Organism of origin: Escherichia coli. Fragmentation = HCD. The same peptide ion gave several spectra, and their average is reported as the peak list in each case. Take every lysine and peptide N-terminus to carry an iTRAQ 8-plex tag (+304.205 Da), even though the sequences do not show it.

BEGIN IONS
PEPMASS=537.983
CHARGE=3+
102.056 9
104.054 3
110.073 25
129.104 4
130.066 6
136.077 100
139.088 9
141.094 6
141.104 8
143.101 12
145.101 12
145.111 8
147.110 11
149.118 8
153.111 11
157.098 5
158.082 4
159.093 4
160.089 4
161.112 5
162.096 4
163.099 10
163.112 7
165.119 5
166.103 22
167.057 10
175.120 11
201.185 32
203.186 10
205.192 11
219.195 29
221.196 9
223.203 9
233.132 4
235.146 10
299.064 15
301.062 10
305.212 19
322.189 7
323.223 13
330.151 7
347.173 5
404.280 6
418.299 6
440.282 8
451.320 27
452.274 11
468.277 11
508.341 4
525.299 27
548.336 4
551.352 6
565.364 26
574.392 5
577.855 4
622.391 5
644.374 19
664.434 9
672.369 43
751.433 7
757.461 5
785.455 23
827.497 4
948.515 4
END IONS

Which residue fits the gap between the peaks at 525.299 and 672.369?
Spacing 147.070 -> phenylalanine (F), residue mass 147.068.

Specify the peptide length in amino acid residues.
It has 8 residues.

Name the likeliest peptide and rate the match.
{"YGFIYVNK": "99%"}

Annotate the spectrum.
451.320 y1
565.364 y2
664.434 y3
827.497 y4
468.277 b1
525.299 b2
672.369 b3
785.455 b4
948.515 b5
548.336 y2-NH3
440.282 a1
644.374 a3
757.461 a4
136.077 Y immonium
305.212 tag ion

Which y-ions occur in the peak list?
y1, y2, y3 and y4.

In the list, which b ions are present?
b1, b2, b3, b4 and b5.

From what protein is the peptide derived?
6-phospho-beta-glucosidase BglA (bglA, Q46829), residues 442 to 449.

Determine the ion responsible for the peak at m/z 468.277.
The peak at m/z 468.277 is the ion b1, which here means the first residue (Y), charge 1+.